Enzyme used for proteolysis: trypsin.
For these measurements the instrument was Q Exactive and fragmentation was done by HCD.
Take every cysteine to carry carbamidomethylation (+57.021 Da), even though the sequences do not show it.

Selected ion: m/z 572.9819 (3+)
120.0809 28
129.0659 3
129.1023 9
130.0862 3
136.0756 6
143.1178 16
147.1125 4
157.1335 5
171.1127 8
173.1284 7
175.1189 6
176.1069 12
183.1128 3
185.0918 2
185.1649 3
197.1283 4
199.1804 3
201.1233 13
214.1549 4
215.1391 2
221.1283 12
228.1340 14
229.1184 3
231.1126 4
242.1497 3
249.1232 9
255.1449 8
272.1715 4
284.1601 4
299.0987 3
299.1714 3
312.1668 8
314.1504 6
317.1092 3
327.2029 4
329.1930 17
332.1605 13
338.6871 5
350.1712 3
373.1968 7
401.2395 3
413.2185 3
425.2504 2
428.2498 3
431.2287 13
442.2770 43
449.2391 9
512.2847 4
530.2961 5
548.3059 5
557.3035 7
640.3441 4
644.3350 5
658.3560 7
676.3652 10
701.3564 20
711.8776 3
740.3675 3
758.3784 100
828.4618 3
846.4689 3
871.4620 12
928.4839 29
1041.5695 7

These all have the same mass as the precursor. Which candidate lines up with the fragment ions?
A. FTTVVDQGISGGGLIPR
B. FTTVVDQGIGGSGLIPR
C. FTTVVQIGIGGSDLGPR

C. Ion types: b and y; matched: 6 for A, 6 for B and 17 for C.

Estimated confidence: high, 99%
Matched peaks: y8 at 758.3784, y4 at 442.2770, y10 at 928.4839, immonium F at 120.0809, y7 at 701.3564, y3 at 329.1930, internal-IG-28 at 143.1178, internal-VQ at 228.1340, b4-18 at 431.2287, b3-18 at 332.1605, internal-TV at 201.1233, y9 at 871.4620, a2 at 221.1283, b6 at 676.3652, b4 at 449.2391, b2 at 249.1232, internal-IG at 171.1127, y3-17 at 312.1668, y2-17 at 255.1449, y5 at 557.3035, internal-TV-28 at 173.1284, y11 at 1041.5695, b6-18 at 658.3560, y1 at 175.1189, b5-18 at 530.2961, b5 at 548.3059, y6 at 644.3350, y11-18^2+ at 512.2847, internal-VVQ at 327.2029, y2 at 272.1715, internal-QI-28 at 214.1549, b2-18 at 231.1126, b8 at 846.4689, b8-18 at 828.4618, b3 at 350.1712, y8-18 at 740.3675, internal-GGSD at 317.1092, internal-TV-18 at 183.1128, internal-QI at 242.1497, internal-DL at 229.1184, internal-TVVQ at 428.2498, internal-TTVV at 401.2395, internal-QIG at 299.1714, y4-17 at 425.2504